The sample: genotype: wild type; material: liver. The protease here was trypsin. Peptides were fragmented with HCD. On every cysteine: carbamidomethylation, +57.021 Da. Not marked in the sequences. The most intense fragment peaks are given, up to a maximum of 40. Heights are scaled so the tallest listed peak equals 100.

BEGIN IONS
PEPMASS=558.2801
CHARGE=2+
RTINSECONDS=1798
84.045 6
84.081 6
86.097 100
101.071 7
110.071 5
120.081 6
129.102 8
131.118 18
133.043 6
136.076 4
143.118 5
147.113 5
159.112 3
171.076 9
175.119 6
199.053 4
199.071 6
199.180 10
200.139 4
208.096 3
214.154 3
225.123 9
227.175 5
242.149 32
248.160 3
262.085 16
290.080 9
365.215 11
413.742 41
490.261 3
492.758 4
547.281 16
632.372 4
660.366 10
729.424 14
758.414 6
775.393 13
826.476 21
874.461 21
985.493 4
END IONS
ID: CEPPTGVSLR
Reliability: medium
Precursor neutral mass: 1114.546 Da
Ion assignments:
mz,ion
86.097,imm L/I
413.742,y8 2+
826.476,y8
262.085,a2
729.424,y7
365.215,y7 2+
290.080,b2
133.043,a1
84.045,imm E-H2O
175.119,y1
632.372,y6